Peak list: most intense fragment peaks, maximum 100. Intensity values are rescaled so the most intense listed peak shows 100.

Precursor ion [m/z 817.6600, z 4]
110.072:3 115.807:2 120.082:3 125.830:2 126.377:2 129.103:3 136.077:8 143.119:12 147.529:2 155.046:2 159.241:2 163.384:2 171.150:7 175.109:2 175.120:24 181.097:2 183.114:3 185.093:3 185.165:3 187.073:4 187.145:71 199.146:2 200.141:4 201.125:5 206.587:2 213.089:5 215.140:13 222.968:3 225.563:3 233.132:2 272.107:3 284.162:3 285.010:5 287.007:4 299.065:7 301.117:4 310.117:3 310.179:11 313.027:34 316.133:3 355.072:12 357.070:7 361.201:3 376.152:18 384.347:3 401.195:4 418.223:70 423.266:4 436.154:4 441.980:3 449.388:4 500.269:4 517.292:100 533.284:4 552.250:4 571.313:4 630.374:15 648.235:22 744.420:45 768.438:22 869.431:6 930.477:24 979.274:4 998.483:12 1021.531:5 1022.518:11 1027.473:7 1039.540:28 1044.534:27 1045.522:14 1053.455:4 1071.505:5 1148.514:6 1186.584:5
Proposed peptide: KDGGVIDSVKTIC[+57.0215]VGDHIESINGENIVGWR
Match probability: 90%
Formula: C140H227N41O47S | Matched intensity: 54% | Bond coverage: 8 of 29 | Precursor neutral mass: 3266.611 Da | Stretches of unproven order: K1-I21, G23-E24
Ion assignments:
* 175.120 = y1 +R
* 361.201 = y2 +W
* 418.223 = y3 +G
* 517.292 = y4 +V
* 630.374 = y5 +I
* 744.420 = y6 +N
* 930.477 = y8 +GE
* 1044.534 = y9 +N
* 401.195 = y3-NH3
* 500.269 = y4-NH3
* 183.114 = int. SI-H2O
* 187.073 = int. GE
* 187.145 = int. TI-CO
* 201.125 = int. SI
* 215.140 = int. TI
* 301.117 = int. NGE
* 310.117 = int. GDH
* 110.072 = immonium H

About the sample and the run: The specimen is from Homo sapiens. Peptide fragmentation: HCD.